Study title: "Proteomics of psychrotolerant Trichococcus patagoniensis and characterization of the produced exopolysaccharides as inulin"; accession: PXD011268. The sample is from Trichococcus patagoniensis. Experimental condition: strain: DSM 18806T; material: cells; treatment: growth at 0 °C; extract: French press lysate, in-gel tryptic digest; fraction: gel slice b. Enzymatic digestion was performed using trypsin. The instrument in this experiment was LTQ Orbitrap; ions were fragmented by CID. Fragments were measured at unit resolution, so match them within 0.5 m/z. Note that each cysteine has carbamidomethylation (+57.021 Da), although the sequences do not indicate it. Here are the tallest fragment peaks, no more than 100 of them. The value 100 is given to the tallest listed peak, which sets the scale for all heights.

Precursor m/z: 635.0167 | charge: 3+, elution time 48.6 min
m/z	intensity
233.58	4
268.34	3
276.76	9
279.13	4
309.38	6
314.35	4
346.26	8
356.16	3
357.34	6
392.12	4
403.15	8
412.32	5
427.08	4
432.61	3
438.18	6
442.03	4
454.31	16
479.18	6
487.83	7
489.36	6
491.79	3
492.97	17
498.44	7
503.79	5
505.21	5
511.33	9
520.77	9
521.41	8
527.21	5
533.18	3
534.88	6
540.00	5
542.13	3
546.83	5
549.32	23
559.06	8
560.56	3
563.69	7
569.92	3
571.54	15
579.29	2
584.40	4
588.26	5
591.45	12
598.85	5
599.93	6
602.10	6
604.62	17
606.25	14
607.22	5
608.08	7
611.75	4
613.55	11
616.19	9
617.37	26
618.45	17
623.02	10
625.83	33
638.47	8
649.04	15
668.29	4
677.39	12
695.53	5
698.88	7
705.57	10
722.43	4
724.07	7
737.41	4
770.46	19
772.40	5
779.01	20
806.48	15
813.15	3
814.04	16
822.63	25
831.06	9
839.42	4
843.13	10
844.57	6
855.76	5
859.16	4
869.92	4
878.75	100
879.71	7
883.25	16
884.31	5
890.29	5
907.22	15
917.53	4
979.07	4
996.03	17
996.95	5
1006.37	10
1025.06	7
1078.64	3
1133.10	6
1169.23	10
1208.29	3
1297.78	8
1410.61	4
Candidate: IQGITEQILTEALM(+15.99)QAK
Assignment confidence: very strong
Calculated monoisotopic mass: 1902.0132 Da
Precursor error: +7.9 ppm
Matched intensity: 32%
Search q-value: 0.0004
Precursor neutral mass: 1902.028 Da
Ion assignments: 878.75 is b16^2 | 549.32 is b10^2 | 770.46 is b7 or b14-H2O^2 | 492.97 is y4 | 454.31 is y8^2 | 883.25 is b8 | 806.48 is y7 | 907.22 is y8 | 606.25 is y5 | 677.39 is y6 | 1297.78 is b12 | 346.26 is y3 | 607.22 is y5 isotope | 588.26 is y5-H2O | 412.32 is b4 | 884.31 is b8 isotope | 1410.61 is b13